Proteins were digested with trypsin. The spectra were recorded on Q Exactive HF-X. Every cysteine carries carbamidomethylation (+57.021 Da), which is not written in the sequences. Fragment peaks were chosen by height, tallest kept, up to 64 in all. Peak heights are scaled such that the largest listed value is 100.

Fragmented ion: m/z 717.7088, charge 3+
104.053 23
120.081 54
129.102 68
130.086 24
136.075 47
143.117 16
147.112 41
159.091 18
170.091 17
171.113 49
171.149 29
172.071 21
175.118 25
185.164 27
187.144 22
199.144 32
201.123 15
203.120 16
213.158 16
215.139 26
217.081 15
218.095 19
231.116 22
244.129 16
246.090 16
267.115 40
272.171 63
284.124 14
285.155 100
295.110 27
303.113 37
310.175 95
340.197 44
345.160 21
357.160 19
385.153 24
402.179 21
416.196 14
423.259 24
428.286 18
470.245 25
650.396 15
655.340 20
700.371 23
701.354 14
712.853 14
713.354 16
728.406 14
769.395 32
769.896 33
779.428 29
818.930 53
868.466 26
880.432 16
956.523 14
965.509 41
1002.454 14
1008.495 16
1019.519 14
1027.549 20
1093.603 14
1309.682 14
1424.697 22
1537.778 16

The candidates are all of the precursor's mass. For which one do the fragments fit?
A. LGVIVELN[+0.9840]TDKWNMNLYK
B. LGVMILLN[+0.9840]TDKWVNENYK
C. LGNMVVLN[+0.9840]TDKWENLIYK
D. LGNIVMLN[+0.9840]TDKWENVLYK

Choice C (LGNMVVLN[+0.9840]TDKWENLIYK). Totals of matched b and y ions: 5 for A, 4 for B, 18 for C and 6 for D.

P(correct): 99%
Peaks accounted for: 104.053 imm(M), 129.102 y1-H2O, 130.086 y1-NH3, 136.075 imm(Y), 143.117 a2, 147.112 y1, 159.091 imm(W), 171.113 b2, 171.149 int VV-CO, 172.071 int GN, 185.164 int VL-CO, 199.144 int VV, 203.120 int MV-CO, 213.158 int VL, 217.081 int N[+0.9840]T, 218.095 int NM-CO, 231.116 int MV, 244.129 int DK, 246.090 int NM, 285.155 b3, 303.113 int GNM, 310.175 y2, 345.160 int NMV, 402.179 int GNMV, 416.196 b4, 423.259 y3, 655.340 y10++, 712.853 y11++, 713.354 y11++ M+1, 769.395 y12++, 769.896 y12++ M+1, 779.428 y6, 818.930 y13++, 868.466 y14++, 965.509 y7, 1019.519 y17++, 1093.603 y8, 1309.682 y10, 1424.697 y11, 1537.778 y12